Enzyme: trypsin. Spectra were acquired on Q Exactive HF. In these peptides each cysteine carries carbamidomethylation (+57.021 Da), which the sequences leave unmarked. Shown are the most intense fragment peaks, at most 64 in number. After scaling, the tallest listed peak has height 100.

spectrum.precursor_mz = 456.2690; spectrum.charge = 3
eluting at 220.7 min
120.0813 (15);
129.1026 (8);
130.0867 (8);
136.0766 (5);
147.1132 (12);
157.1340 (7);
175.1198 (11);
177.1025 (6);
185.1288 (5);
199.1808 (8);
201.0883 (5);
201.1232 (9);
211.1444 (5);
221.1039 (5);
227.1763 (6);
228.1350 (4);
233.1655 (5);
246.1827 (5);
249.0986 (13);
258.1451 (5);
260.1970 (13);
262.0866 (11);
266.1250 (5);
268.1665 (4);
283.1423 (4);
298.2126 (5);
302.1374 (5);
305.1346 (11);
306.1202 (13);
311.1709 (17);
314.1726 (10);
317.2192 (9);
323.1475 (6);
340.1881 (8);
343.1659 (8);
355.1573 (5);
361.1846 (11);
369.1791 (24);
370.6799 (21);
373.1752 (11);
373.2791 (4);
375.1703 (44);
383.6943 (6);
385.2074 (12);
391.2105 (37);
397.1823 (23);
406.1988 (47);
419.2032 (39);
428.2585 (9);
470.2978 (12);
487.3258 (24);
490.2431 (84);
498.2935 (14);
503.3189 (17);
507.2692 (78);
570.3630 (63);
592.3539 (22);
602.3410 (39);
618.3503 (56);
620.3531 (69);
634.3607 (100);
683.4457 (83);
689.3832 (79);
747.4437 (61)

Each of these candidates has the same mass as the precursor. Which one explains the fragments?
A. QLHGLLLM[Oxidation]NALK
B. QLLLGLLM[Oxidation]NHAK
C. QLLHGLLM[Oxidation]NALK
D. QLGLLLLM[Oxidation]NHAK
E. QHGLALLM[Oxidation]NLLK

Candidate E, QHGLALLM[Oxidation]NLLK. Matching the b and y ions to the spectrum gives 2 for A, 1 for B, 2 for C, 1 for D and 10 for E.

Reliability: 99%
What each peak is: 147.1132 y1 +K, 260.1970 y2 +L, 373.2791 y3 +L, 487.3258 y4 +N, 634.3607 y5 +M[Oxidation], 747.4437 y6 +L, 266.1250 b2 +QH, 323.1475 b3 +G, 507.2692 b5 +LA, 620.3531 b6 +L, 129.1026 y1-H2O, 130.0867 y1-NH3, 470.2978 y4-NH3, 570.3630 y5-CH4SO, 683.4457 y6-CH4SO, 249.0986 b2-NH3, 305.1346 b3-H2O, 306.1202 b3-NH3, 419.2032 b4-NH3, 490.2431 b5-NH3, 602.3410 b6-H2O, 592.3539 a6, 157.1340 internal LA-CO, 185.1288 internal LA, 199.1808 internal LL-CO, 227.1763 internal LL, 228.1350 internal NL, 262.0866 internal M[Oxidation]N, 298.2126 internal LAL, 375.1703 internal LM[Oxidation]N